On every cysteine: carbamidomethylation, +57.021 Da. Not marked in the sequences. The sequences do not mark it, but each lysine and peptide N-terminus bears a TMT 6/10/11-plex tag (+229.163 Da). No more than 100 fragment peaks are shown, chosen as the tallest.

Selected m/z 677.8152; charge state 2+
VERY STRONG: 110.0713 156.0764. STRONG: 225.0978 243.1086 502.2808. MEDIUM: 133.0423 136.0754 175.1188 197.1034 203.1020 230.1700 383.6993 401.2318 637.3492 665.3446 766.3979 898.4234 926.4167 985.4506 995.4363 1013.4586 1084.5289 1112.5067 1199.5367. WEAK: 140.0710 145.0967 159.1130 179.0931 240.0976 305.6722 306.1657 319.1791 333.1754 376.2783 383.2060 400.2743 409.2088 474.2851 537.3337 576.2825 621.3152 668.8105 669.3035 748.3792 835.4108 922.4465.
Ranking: {"GNTYTCSVSH": 0.99}
PTMs: only the fixed ones; Elemental formula: C53[13C]4H88N15[15N]O20S; Calculated monoisotopic mass: 1353.6186 Da; Precursor error: -2.0 ppm; Intensity explained: 84%; Cleavages seen: 8 of 9; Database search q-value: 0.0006; Observed mass: 1353.616 Da; Order taken from the database: G1-N2
Assigned peaks:
y1: 156.0764
y2: 243.1086
b2: 401.2318
b3: 502.2808
b4: 665.3446
b5: 766.3979
b6: 926.4167
b7: 1013.4586
b8: 1112.5067
b9: 1199.5367
y2-H2O: 225.0978
b5-H2O: 748.3792
b7-H2O: 995.4363
a3: 474.2851
a4: 637.3492
a6: 898.4234
a8: 1084.5289
precursor-H2O^2: 668.8105
precursor-NH3^2: 669.3035
immonium H: 110.0713
immonium C(cam): 133.0423
immonium Y: 136.0754
intact tag: 230.1700

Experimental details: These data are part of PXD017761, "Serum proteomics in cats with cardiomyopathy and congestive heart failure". The sample originates from Felis catus. Cleaved with trypsin. Instrument = Q Exactive.